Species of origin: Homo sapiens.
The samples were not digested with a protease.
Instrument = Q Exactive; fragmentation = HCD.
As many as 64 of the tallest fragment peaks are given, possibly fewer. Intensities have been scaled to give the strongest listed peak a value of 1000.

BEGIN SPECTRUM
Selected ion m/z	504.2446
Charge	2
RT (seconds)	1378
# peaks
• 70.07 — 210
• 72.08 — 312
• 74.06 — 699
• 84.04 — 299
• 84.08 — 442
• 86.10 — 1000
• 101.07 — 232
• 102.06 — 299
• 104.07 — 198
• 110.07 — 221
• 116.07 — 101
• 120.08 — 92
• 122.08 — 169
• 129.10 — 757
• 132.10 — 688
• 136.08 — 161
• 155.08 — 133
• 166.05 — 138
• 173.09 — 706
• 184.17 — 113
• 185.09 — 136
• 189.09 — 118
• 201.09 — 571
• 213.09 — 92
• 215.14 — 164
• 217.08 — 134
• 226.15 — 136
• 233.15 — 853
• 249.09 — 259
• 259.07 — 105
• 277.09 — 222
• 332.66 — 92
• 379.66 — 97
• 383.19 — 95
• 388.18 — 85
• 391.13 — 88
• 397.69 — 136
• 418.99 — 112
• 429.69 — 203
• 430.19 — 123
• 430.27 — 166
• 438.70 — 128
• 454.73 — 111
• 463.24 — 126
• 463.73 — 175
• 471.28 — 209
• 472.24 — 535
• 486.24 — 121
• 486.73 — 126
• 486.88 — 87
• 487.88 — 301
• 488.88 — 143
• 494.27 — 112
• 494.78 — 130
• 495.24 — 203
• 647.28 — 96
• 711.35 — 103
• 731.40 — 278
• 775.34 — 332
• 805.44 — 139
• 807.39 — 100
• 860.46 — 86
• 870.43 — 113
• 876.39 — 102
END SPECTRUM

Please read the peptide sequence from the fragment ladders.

The precursor m/z of 504.2446 at charge 2+ translates to a neutral mass of 1006.475 Da.

y ions in order from the C-terminus, measured from water plus a proton (19.018):
y1 132.10: +113.08 = L/I
y2 233.15: +101.05 = T
y ion 731.40: +498.25 = unidentified residues
y ion 860.46: +129.06 = E
The whole peptide (MH+) lies 147.02 above the last y ion, matching M(+15.99)

b ions: N-terminus first, starting mass one proton (1.007):
b2 277.09: +276.08 = a mass that would fit E + M(+15.99)
b3 391.13: +114.04 = N
b ion 647.28: +256.15 = a mass that would fit K + Q
b ion 775.34: +128.06 = Q
b ion 876.39: +101.05 = T
How far from the last b ion to MH+ minus water? 113.08 = L/I

Partial sequence: M(+15.99)EN{256.15}QTL. L is written for L/I.

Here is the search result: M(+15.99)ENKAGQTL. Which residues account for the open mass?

Gap 256.15 -> KAG (256.154)
Total: 1006.475 Da calculated, 1006.475 Da from the precursor.

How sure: 0.99
Marked peaks:
| m/z | ion |
|---|---|
| 74.06 | immonium T |
| 84.04 | immonium E-H2O |
| 84.08 | immonium K-NH3 |
| 86.10 | immonium L/I |
| 101.07 | immonium Q |
| 102.06 | immonium E |
| 132.10 | y1+ |
| 213.09 | b2-CH4SO+ |
| 215.14 | y2-H2O+ |
| 233.15 | y2+ |
| 249.09 | a2+ |
| 259.07 | b2-H2O+ |
| 277.09 | b2+ |
| 379.66 | b7-NH3++ |
| 388.18 | b7++ |
| 391.13 | b3+ |
| 429.69 | b8-H2O++ |
| 430.19 | b8-NH3++ |
| 438.70 | b8++ |
| 472.24 | y5-NH3+ |
| 495.24 | precursor-H2O++ |
| 647.28 | b6+ |
| 711.35 | b7-CH4SO+ |
| 731.40 | y7+ |
| 775.34 | b7+ |
| 860.46 | y8+ |
| 876.39 | b8+ |